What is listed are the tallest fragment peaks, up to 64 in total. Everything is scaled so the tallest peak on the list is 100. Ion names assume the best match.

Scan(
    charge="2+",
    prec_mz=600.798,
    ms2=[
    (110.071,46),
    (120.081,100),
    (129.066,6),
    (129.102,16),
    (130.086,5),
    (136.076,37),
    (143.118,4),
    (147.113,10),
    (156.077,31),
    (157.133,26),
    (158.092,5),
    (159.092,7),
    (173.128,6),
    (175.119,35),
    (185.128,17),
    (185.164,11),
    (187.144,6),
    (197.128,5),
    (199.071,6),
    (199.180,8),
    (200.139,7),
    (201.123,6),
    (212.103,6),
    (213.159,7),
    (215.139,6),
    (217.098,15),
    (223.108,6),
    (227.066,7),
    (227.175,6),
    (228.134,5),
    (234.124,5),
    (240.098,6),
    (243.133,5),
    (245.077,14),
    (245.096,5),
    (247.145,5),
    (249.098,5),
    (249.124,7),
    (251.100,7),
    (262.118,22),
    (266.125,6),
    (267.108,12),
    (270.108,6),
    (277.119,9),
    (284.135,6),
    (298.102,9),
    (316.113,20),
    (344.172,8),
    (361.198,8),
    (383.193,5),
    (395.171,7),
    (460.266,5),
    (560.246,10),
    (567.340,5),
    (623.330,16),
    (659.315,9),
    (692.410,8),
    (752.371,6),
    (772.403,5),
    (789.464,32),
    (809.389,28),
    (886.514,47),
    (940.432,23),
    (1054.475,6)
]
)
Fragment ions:
  156.077 y(1)
  284.135 y(2)
  560.246 y(4)
  659.315 y(5)
  772.403 y(6)
  245.077 b(2)
  316.113 b(3)
  266.125 y(2)-H2O
  267.108 y(2)-NH3
  395.171 y(3)-H2O
  227.066 b(2)-H2O
  298.102 b(3)-H2O
  110.071 imm. H
  120.081 imm. F
Leading candidate: EDALIVFEQH
ID confidence: 99%
Also possible: none in contention
Modifications: none
Theoretical neutral mass: 1199.5823 Da
Share of listed intensity explained: 34%
Bond coverage: 7 of 9
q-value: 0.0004
Cleavage: one end was not made by the enzyme
Stretches of unproven order: E1-D2, F7-E8

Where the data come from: Species listed for the study: Spodoptera frugiperda and Trichoplusia ni. Sample conditions: strain: Sf21; material: cells; extract: tryptic peptides, high pH reversed-phase prefractionated; method: MaxQuant Andromeda peak list, HCD FTMS. Digestion of the proteins employed trypsin. Fragments with a clear isotope pattern were recalculated as singly charged ions.